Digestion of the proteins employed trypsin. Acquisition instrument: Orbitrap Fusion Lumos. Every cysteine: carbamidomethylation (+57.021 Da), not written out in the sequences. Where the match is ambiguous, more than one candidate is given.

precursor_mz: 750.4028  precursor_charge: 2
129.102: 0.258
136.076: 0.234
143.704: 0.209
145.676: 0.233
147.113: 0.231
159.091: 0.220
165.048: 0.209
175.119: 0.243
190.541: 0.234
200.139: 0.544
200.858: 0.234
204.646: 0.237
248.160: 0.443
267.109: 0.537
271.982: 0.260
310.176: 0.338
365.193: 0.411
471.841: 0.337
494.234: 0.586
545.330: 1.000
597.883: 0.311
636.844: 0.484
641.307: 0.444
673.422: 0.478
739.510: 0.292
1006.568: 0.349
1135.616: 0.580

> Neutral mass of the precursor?
In daltons, 1498.791, from (m/z − 1.00728) × 2.

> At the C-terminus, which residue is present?
Lysine (K)

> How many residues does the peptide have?
It has 12 residues.

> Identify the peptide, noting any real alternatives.
#1 NLHEFWKPTVTK [near certain, 99%]

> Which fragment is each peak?
545.330 is y5, 494.234 is b4, 1135.616 is y9, 200.139 is a2, 267.109 is internal HE, 636.844 is y10^2, 673.422 is y6, 641.307 is b5, 248.160 is y2, 365.193 is b3, 1006.568 is y8, 129.102 is y1-18, 147.113 is y1, 159.091 is W immonium

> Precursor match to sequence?
The computed m/z is 750.4039; the error is therefore -1.5 ppm.